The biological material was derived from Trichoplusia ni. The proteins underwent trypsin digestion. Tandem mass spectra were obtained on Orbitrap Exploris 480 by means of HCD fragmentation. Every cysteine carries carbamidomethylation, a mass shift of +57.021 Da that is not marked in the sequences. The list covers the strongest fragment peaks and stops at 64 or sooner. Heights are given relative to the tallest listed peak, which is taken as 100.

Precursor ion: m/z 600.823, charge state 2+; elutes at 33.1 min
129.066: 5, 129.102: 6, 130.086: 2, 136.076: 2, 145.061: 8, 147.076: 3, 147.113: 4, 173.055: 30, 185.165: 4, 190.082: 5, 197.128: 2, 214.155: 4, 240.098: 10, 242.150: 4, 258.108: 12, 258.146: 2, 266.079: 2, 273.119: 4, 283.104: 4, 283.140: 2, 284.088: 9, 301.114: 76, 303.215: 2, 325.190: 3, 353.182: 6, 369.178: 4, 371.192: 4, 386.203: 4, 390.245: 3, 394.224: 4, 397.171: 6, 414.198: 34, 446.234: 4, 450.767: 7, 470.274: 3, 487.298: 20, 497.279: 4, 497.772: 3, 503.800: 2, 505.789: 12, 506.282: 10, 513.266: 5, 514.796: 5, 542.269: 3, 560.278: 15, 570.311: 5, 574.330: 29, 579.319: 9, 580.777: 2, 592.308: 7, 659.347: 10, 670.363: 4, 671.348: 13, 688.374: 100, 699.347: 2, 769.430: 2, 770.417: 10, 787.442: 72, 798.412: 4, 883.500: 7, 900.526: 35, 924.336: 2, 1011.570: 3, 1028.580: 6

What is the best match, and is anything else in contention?
[+43.0058]-EQLVNSPSRK 90%

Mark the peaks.
y(6)+: 688.374
b(2)+: 301.114
y(7)+: 787.442
y(8)+: 900.526
b(3)+: 414.198
b(1)+: 173.055
y(5)+: 574.330
y(4)+: 487.298
y(6)-NH3+: 671.348
y(9)-H2O++: 505.789
y(7)-NH3+: 770.417
y(9)-NH3++: 506.282
b(2)-NH3+: 284.088
a(1)+: 145.061
y(8)-NH3+: 883.500
y(8)++: 450.767
p-NH3++: 592.308
b(3)-NH3+: 397.171
y(1)-H2O+: 129.102
y(9)+: 1028.580
y(9)++: 514.796
b(4)+: 513.266
internal QL: 242.150
a(2)+: 273.119
y(7)++: 394.224
b(2)-H2O+: 283.104
a(3)+: 386.203
internal QL-CO: 214.155
y(1)+: 147.113
y(6)-H2O+: 670.363
y(4)-NH3+: 470.274
y(3)+: 390.245
y(1)-NH3+: 130.086
y(7)-H2O+: 769.430
y(2)+: 303.215

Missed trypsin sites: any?
1 altogether: after R9.

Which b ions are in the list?
b1, b2, b3 and b4.